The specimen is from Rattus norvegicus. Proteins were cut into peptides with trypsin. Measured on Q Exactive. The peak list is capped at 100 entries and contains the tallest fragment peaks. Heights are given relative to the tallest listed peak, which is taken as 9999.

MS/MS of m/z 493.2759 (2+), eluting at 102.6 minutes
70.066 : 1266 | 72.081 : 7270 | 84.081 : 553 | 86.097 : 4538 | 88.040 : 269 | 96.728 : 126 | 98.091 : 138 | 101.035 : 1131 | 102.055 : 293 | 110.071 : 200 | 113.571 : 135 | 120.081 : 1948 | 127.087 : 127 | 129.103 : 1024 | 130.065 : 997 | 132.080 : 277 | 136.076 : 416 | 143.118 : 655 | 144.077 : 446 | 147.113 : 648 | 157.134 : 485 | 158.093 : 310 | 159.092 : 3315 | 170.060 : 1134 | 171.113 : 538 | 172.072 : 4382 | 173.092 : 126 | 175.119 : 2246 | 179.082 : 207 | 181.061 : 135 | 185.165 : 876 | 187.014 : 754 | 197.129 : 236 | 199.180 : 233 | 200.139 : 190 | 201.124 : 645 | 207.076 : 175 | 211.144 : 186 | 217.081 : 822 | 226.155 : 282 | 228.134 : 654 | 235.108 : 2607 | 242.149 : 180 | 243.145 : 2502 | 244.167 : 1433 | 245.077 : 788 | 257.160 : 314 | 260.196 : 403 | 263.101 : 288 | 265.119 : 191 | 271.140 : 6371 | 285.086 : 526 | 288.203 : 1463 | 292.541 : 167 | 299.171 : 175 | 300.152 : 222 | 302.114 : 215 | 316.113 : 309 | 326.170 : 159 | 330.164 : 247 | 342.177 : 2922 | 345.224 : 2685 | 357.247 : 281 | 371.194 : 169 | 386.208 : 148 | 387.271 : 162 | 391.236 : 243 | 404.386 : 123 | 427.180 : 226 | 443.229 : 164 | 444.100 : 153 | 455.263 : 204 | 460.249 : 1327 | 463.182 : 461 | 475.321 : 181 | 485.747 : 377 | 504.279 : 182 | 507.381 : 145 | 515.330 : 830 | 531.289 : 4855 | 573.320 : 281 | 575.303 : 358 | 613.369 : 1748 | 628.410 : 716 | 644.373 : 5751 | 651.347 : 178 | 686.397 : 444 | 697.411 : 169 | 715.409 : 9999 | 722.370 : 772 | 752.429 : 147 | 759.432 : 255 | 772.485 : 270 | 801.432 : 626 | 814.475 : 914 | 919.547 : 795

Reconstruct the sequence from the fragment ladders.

Precursor m/z 493.2759, charge 2+, neutral mass 984.537 Da.

Series: y; read from: C-terminus; start: water plus a proton (19.018):
y1 175.119: +156.101 = R
y3 345.224: +170.105 = a gap that may be A + V, or G + L/I (this step gives no order)
y4 460.249: +115.025 = D
y5 531.289: +71.040 = A
y6 644.373: +113.084 = L/I
y7 715.409: +71.036 = A
y8 814.475: +99.066 = V
From the final y ion to the whole peptide (MH+): 171.07 = a gap that may be G + N (this step gives no order)

Stepping through the b ions from the N-terminus, beginning from a proton (1.007):
b1 101.035: +100.028 = G with the terminal +43.01
b2 172.072: +71.037 = A
b3 271.140: +99.068 = V
b4 342.177: +71.037 = A
b5 455.263: +113.086 = L/I

That gives [Carbamyl]-GAVALAD(170.105 Da)R; these steps do not settle the rest. Any L could be I.

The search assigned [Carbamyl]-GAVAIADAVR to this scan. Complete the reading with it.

Gap 170.105 -> AV (170.106)
Calculated mass 984.535 Da; observed 984.537 Da.

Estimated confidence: 85%
Peak annotations:
y1 175.119
y3 345.224
y4 460.249
y5 531.289
y6 644.373
y7 715.409
y8 814.475
b1 101.035
b2 172.072
b3 271.140
b4 342.177
b5 455.263
y1-NH3 158.093
y2-NH3 257.160
y4-NH3 443.229
a2 144.077
a3 243.145
int. AV-CO 143.118
int. AV 171.113
int. AVA 242.149
int. AIAD 371.194
V immonium 72.081
L/I immonium 86.097
D immonium 88.040